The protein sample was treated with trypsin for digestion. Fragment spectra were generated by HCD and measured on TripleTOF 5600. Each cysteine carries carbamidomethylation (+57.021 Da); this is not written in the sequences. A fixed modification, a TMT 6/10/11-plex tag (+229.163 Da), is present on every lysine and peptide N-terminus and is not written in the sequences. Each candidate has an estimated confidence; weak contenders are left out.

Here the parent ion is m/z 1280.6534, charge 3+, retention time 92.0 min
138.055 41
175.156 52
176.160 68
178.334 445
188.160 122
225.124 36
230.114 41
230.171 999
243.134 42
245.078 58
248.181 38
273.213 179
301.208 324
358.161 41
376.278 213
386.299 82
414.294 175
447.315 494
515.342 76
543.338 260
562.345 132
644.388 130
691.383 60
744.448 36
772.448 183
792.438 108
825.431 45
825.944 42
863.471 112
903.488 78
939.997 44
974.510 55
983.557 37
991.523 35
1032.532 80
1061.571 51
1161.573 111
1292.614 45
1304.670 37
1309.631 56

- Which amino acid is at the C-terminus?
  Lysine (K)

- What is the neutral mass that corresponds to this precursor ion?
  Applying (m/z − 1.00728) × 3 yields 3838.938 Da.

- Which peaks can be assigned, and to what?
  376.28	y1
447.32	y2
562.35	y3
691.38	y4
792.44	y5
863.47	y6
991.52	y7
301.21	b1
414.29	b2
543.34	b3
644.39	b4
772.45	b5
903.49	b6
1032.53	b7
1161.57	b8
1292.61	b9
825.43	b10 2+
940.00	b12 2+
974.51	y7-NH3
273.21	a1
386.30	a2
515.34	a3
744.45	a5
225.12	LE-H2O internal
230.11	TQ internal
243.13	LE internal
245.08	ED internal
358.16	LED internal
230.17	intact tag

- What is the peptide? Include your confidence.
    ALETQMEEMKTQLEELEDELQATEDAK, probability 99%

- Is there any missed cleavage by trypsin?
  1, on the C-terminal side of K10.

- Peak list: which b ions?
  b1, b2, b3, b4, b5, b6, b7, b8, b9, b10 and b12.

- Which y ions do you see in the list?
  y1, y2, y3, y4, y5, y6 and y7.